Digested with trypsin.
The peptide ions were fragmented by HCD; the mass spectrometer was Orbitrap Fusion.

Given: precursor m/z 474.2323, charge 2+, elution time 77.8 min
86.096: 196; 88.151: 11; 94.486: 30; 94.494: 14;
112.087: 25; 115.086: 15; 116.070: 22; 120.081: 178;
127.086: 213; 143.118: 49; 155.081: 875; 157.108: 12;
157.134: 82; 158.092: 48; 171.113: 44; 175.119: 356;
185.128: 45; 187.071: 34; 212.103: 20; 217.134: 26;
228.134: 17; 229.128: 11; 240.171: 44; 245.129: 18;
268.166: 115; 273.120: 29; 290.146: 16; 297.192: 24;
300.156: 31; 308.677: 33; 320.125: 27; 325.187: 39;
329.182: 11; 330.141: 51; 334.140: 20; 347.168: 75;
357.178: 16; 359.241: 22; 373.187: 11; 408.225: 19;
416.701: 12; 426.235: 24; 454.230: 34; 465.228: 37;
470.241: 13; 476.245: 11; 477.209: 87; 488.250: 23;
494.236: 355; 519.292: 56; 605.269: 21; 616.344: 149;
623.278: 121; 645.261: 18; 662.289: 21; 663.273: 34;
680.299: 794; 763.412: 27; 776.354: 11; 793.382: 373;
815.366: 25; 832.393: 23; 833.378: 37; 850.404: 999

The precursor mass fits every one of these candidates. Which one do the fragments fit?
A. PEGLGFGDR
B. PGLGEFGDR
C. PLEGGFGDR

Best fit: B
Count the b and y ions that match: 6 for A, 12 for B and 6 for C.

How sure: 99%
Peak labels: 850.404 [y8], 155.081 [b2], 680.299 [y6], 793.382 [y7], 175.119 [y1], 494.236 [y4], 127.086 [a2], 86.096 [imm. L/I], 120.081 [imm. F], 623.278 [y5], 268.166 [b3], 477.209 [y4-NH3], 347.168 [y3], 330.141 [y3-NH3], 143.118 [internal GL-CO], 158.092 [y1-NH3], 171.113 [internal GL], 240.171 [a3], 325.187 [b4], 833.378 [y8-NH3], 465.228 [precursor-H2O(2+)], 454.230 [b5], 663.273 [y6-NH3], 187.071 [internal GE], 300.156 [internal LGE], 273.120 [y2-NH3], 320.125 [internal FGD], 112.087 [imm. R-NH3], 426.235 [a5], 297.192 [a4], 832.393 [y8-H2O], 605.269 [y5-H2O], 662.289 [y6-H2O], 334.140 [internal GEF], 228.134 [internal GLG], 357.178 [internal GLGE], 290.146 [y2], 157.108 [y1-H2O], 416.701 [y8-H2O(2+)], 776.354 [y7-NH3]